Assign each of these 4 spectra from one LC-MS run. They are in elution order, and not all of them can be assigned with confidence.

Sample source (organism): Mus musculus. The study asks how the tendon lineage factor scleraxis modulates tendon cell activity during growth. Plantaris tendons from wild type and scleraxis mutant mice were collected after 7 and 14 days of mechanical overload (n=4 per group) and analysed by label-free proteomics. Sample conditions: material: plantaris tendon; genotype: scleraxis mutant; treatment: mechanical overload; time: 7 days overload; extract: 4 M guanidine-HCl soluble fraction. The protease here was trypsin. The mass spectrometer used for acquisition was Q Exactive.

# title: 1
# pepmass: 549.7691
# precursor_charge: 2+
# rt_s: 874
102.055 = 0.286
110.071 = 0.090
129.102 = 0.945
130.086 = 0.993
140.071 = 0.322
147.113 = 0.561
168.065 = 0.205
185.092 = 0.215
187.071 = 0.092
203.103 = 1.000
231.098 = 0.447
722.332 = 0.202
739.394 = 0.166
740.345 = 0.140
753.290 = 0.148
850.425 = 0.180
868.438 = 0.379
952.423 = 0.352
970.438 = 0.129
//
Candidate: TEELEEAKK, carrying a sodium ion in place of a proton (+21.982 Da) at an undetermined site
How sure: 90%
Neutral mass: 1097.524 Da
Peak annotations:
102.06: immonium E
129.10: y1-H2O
130.09: y1-NH3
147.11: y1
203.10: a2
231.10: b2
739.39: y6
753.29: b6
850.43: y7-H2O
868.44: y7
952.42: b8

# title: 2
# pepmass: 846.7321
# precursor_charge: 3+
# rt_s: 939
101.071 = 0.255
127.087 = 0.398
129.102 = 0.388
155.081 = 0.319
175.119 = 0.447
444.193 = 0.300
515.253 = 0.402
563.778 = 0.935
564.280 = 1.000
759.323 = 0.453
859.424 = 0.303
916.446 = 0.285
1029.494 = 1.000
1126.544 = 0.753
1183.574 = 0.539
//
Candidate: GESGNKGEPGSVGAQGPP[+15.9949]GPSGEEGKR
How sure: 40%
Neutral mass: 2537.174 Da
Peak annotations:
101.07: immonium Q
127.09: internal PG-CO
155.08: internal PG
175.12: y1
515.25: y10++
563.78: y11++
564.28: y11++ isotope
759.32: b8
859.42: y8
916.45: y9
1029.49: y10
1126.54: y11
1183.57: y12

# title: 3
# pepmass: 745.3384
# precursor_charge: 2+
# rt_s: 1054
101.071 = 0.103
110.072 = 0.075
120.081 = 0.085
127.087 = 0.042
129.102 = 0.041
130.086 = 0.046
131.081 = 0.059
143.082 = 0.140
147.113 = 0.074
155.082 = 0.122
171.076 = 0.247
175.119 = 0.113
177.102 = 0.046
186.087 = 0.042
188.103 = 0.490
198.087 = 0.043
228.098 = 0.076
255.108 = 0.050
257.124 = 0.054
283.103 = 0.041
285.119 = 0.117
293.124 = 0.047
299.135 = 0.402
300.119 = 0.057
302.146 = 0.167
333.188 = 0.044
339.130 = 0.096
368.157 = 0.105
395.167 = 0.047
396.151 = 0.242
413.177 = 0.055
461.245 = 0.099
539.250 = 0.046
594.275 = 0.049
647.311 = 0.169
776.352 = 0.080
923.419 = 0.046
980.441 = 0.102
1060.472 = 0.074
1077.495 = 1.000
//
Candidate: GGP[+15.9949]GQPGFEGEQGTR
How sure: 70%
Neutral mass: 1488.662 Da
Peak annotations:
101.07: immonium Q
120.08: immonium F
127.09: internal PG-CO
143.08: internal GP[+15.9949]-CO
155.08: internal PG
171.08: internal GP[+15.9949]
175.12: y1
186.09: internal GQ
228.10: b3
257.12: a4
285.12: b4
299.14: internal P[+15.9949]GQ
333.19: y3
395.17: b5-H2O
396.15: b5-NH3
413.18: b5
461.25: y4
539.25: y10++
594.28: y11-H2O++
647.31: y6
776.35: y7
923.42: y8
980.44: y9
1060.47: y10-NH3
1077.50: y10

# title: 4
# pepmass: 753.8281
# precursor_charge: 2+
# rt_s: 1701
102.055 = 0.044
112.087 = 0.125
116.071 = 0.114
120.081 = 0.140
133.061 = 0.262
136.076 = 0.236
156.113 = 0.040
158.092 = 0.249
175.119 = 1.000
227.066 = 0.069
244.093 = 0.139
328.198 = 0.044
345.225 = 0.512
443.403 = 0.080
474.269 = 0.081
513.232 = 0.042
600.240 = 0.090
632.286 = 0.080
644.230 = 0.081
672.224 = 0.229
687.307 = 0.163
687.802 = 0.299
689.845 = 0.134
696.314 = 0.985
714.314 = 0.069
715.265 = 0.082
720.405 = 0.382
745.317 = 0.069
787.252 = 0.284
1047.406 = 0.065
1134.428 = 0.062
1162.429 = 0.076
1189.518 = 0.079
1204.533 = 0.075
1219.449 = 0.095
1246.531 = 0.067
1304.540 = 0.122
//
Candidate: DQGGYEDFVEGLR with a sodium ion in place of a proton (+21.982 Da); the site is not settled
How sure: 90%
Neutral mass: 1505.642 Da
Peak annotations:
102.06: immonium E
112.09: immonium R-NH3
120.08: immonium F
136.08: immonium Y
158.09: y1-NH3
175.12: y1
227.07: b2-NH3
244.09: b2
328.20: y3-NH3
345.23: y3
474.27: y4
632.29: y11++
644.23: a6
672.22: b6
687.31: y12-H2O++
687.80: y12-NH3++
696.31: y12++
720.41: y6
745.32: precursor-NH3++
787.25: b7
1134.43: a10
1162.43: b10
1189.52: y10-NH3
1219.45: b11
1246.53: y11-NH3